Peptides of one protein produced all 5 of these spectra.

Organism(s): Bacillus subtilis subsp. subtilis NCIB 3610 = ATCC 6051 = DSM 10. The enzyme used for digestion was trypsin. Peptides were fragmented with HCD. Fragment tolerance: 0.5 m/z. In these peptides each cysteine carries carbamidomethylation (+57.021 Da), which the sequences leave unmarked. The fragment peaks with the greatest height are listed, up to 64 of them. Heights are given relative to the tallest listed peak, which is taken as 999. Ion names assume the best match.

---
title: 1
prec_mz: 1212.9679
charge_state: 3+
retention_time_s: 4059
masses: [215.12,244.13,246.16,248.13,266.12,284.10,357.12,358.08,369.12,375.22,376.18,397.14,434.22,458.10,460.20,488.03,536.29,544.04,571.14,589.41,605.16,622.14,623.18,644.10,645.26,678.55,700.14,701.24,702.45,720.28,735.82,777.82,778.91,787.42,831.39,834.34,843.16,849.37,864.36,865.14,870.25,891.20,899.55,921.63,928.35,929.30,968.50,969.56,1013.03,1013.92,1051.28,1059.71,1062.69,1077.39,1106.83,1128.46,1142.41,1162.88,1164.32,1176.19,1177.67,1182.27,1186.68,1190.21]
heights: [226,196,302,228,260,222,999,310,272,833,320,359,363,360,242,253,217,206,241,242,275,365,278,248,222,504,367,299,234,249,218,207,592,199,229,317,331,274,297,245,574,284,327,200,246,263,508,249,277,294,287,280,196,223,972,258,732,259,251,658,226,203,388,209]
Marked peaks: y2 +TK (248.13), y3 +W (434.22), y7 (928.35), y9 +AE (1128.46), y12(2+) +IGG (678.55), y16(2+) (864.36), y19(2+) +ALI (1013.03), y22(2+) +LAD (1162.88), b2 +LT (215.12), b3 +C (375.22), b5 +LT (589.41), b7 +EM (849.37), b9 +LD (1077.39), b3-18 (357.12), b7-18 (831.39), a4 (460.20), b3-18 13C (358.08)
Shortlist:
1. LTCLTEMLDVHLADALIGDSLIGGAEQRPIWTK - confident, 99%

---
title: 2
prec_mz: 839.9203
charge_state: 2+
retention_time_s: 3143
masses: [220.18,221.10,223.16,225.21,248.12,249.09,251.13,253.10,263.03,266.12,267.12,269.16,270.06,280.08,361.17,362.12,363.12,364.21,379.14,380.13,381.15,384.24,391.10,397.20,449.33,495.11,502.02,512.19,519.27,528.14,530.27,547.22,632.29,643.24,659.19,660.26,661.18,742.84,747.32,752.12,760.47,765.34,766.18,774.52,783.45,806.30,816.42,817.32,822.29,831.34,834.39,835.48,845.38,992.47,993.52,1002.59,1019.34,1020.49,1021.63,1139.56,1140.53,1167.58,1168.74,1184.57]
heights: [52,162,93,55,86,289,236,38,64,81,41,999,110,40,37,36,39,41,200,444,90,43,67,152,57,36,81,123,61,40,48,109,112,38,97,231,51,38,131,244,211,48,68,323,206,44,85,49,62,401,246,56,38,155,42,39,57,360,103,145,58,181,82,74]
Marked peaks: y2 +HL (269.16), y3 +Q (397.20), y4 +D (512.19), y5 +F (659.19), y6 +W (845.38), y8 +SS (1019.34), b3 +RLN (384.24), b4 +Y (547.22), b5 +I (660.26), b6 +S (747.32), b7 +S (834.39), b8 +W (1020.49), b9 +F (1167.58), b12(2+) +DQH (774.52), y2-18 (251.13), y3-18 (379.14), y3-17 (380.13), y4-17 (495.11), b2-17 (253.10), b4-17 (530.27), b5-17 (643.24), b7-18 (816.42), b8-18 (1002.59), a4 (519.27), a5 (632.29), a8 (992.47), a9 (1139.56), prec-18(2+) (831.34), y3-17 13C (381.15), b5 13C (661.18), b7 13C (835.48), b8 13C (1021.63), b9 13C (1168.74)
Shortlist:
1. RLNYISSWFDQHL - confident, 99%

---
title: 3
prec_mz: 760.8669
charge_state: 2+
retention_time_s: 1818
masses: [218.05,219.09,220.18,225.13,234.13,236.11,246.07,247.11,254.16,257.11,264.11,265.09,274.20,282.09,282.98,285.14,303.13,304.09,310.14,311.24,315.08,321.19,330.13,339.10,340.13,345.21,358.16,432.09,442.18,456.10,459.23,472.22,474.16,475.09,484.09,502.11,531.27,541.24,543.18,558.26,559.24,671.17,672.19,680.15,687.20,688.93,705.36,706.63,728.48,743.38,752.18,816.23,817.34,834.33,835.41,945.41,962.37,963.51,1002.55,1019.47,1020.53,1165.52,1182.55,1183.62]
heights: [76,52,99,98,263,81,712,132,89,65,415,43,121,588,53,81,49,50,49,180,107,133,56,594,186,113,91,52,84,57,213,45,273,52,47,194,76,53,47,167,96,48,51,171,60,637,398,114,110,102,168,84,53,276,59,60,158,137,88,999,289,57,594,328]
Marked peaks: y2 +VR (274.20), y3 +A (345.21), y4 +N (459.23), y5 +V (558.26), y6 +F (705.36), y7 +E (834.33), y8 +Q (962.37), y9 +G (1019.47), y10 +Y (1182.55), y12(2+) +HG (688.93), b3 +GSH (282.09), b4 +G (339.10), b5 +Y (502.11), b7 +GQ (687.20), b8 +E (816.23), y2-17 (257.11), y4-17 (442.18), y9-17 (1002.55), y10-17 (1165.52), b3-18 (264.11), b4-18 (321.19), b5-18 (484.09), a3 (254.16), a5 (474.16), a6 (531.27), y7 13C (835.41), y9 13C (1020.53), y10 13C (1183.62)
Shortlist:
1. GSHGYGQEFVNAVR - confident, 99%

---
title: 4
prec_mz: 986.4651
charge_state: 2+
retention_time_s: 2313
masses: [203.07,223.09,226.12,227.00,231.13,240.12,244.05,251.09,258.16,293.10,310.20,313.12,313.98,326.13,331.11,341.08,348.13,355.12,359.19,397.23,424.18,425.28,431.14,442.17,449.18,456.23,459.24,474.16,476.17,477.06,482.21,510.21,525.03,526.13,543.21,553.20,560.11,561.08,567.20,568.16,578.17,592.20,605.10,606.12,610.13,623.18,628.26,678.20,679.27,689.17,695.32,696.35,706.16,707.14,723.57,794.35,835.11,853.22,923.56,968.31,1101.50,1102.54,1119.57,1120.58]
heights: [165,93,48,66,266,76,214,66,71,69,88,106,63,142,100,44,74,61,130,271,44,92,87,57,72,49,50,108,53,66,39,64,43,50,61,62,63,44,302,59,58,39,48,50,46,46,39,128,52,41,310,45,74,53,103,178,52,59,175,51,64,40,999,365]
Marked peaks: y2 +YK (310.20), y3 +S (397.23), y4 +L (510.21), y5 +G (567.20), y6 +Q (695.32), y7 +V (794.35), y8 +E (923.56), y10 +PV (1119.57), b2 +TE (231.13), b3 +Q (359.19), b4 +D (474.16), b7 +SYE (853.22), y2-17 (293.10), y10-18 (1101.50), b3-18 (341.08), b4-18 (456.23), b5-18 (543.21), a2 (203.07), a3 (331.11), y5 13C (568.16), y10 13C (1120.58)
Shortlist:
1. TEQDSYEPVEVQGLSYK - confident, 99%

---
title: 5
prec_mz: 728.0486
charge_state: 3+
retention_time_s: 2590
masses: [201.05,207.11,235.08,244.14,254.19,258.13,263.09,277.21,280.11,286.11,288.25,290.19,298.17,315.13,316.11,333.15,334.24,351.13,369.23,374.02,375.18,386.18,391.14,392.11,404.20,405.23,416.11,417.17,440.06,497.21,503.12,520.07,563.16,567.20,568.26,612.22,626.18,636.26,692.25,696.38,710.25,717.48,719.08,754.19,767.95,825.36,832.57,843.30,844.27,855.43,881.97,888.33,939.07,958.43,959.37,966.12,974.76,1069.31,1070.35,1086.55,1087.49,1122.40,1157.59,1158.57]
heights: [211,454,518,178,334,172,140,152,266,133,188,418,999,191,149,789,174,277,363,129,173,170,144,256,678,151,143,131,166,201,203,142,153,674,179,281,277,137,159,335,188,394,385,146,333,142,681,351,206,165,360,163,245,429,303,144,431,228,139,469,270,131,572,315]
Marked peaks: y2 +DR (290.19), y10(2+) (612.22), y12(2+) +PL (717.48), y13(2+) +T (767.95), y14(2+) +E (832.57), y15(2+) +V (881.97), y16(2+) +N (939.07), y17(2+) +A (974.76), b2 +YA (235.08), a2 (207.11)
Shortlist:
1. YAANVETPLLILHGERDDR - confident, 99%

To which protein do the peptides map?
Uncharacterized peptidase YuxL (yuxL, P39839).

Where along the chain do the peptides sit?
TEQDSYEPVEVQGLSYK (141-157), LTCLTEMLDVHLADALIGDSLIGGAEQRPIWTK (280-312), GSHGYGQEFVNAVR (469-482), YAANVETPLLILHGERDDR (583-601), RLNYISSWFDQHL (645-657).

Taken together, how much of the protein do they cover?
96 of the 657 residues, or 15%.